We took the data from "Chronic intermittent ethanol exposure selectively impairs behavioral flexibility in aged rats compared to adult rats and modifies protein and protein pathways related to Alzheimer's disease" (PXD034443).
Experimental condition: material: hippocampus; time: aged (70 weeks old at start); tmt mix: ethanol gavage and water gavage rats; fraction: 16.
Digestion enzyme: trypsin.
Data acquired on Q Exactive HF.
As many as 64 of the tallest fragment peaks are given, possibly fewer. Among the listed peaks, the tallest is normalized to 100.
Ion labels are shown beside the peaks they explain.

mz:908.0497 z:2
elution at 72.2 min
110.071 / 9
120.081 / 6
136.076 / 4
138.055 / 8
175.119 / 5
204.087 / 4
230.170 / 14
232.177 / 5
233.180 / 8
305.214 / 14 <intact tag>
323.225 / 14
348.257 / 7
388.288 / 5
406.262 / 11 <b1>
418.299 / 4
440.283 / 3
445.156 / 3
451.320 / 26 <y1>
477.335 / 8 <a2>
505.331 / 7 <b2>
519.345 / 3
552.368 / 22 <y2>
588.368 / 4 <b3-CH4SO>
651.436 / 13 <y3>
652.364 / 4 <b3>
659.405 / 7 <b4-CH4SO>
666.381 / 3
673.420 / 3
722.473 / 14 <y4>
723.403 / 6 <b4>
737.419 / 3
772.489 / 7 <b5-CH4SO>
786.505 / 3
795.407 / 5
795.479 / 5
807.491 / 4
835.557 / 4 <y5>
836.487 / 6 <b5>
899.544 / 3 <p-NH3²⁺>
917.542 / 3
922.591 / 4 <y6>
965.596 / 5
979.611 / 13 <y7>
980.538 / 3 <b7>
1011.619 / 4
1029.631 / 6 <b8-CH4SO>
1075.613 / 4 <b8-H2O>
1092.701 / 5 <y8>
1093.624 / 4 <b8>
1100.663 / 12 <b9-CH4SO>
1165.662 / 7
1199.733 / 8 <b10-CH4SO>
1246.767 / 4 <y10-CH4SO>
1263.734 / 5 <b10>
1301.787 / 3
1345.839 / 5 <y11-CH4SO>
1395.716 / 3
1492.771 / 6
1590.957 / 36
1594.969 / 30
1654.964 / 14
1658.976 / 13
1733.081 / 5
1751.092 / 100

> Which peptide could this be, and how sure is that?
[TMTpro]-TVM[Oxidation]ALGSLAVTK[TMTpro] 99%

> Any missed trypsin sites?
No.

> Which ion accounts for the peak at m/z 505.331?
That peak, m/z 505.331, is b2: the first 2 residues (TV), charge 1+.

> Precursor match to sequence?
That is an error of +0.9 ppm, since the calculated m/z is 908.0489.

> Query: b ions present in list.
b1, b2, b3, b4, b5, b7, b8 and b10.